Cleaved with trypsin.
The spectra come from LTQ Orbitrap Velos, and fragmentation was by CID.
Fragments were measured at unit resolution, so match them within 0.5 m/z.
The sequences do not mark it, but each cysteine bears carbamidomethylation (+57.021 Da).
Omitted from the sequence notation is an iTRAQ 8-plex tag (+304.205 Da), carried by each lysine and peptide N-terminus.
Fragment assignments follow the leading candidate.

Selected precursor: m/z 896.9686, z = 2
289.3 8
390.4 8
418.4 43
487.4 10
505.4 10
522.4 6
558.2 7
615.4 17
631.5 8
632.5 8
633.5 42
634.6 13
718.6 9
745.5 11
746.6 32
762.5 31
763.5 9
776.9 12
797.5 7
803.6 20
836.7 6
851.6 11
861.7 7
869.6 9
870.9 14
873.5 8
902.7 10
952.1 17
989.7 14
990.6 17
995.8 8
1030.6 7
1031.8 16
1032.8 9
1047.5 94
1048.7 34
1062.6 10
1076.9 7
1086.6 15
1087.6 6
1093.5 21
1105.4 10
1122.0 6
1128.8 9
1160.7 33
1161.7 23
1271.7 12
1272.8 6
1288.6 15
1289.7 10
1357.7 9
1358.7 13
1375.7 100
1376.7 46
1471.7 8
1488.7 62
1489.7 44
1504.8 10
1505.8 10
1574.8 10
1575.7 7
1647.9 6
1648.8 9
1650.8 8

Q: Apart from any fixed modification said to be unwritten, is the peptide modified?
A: No modification to report.

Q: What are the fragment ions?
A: 289.3: y2, 762.5: y6, 990.6: y8, 1047.5: y9, 1160.7: y10, 1288.6: y11, 1375.7: y12, 505.4: b2, 633.5: b3, 746.6: b4, 803.6: b5, 902.7: b6, 1031.8: b7, 1504.8: b11, 745.5: y6-17, 873.5: y7-18, 1030.6: y9-17, 1271.7: y11-17, 1357.7: y12-18, 1358.7: y12-17, 487.4: b2-18, 615.4: b3-18, 1128.8: b8-17, 390.4: a1, 718.6: a4, 418.4: b1 or y3, 634.6: b3 isotope, 763.5: y6 isotope, 1032.8: b7 isotope, 1048.7: y9 isotope, 1161.7: y10 isotope, 1272.8: y11-17 isotope, 1289.7: y11 isotope, 1376.7: y12 isotope, 1505.8: b11 isotope

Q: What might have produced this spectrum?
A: LSQIGVENTEENR
Chance of being right: 99%

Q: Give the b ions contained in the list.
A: b2, b3, b4, b5, b6, b7 and b11.

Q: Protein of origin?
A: Fructose-bisphosphate aldolase C (Aldoc, P09117, Rattus norvegicus), residues 44 to 56.

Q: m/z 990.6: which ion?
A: Assignment for m/z 990.6: y8, i.e. the last 8 residues (VENTEENR), charge 1+.

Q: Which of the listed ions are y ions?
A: y2, y6, y8, y9, y10, y11 and y12.